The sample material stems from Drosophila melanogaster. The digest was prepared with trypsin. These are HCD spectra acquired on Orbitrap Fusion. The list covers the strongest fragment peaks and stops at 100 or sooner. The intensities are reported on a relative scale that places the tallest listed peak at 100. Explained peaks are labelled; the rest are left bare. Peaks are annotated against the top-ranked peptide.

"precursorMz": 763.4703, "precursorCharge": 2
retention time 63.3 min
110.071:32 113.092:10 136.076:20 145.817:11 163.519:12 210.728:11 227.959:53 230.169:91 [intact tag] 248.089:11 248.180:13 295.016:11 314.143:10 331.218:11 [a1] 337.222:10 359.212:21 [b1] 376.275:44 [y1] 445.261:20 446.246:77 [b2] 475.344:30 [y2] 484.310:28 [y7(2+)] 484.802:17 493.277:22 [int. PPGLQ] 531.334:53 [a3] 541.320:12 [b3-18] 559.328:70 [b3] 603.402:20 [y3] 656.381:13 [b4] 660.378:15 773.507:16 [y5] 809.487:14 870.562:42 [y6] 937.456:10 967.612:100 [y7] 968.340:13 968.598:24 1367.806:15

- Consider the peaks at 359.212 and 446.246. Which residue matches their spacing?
  Delta = 87.034; match: serine (S) (residue mass 87.032).

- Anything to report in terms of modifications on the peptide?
  Yes, record a TMT 6/10/11-plex tag on the N-terminus, deamidation on Q1 and a TMT 6/10/11-plex tag on K10.

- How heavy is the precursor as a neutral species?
  Result 1524.926 Da; calc: (m/z − 1.00728) × 2.

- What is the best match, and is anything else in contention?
  * [TMT6plex]-Q[Deamidated]SLPPGLQVK[TMT6plex] (almost certain)

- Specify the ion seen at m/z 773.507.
  m/z 773.507 is labelled y5, which refers to the last 5 residues (GLQVK), charge 1+.

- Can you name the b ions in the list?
  b1, b2, b3 and b4.

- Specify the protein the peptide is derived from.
  Large ribosomal subunit protein eL38 (RpL38, Q9W5N2), residues 58 to 67.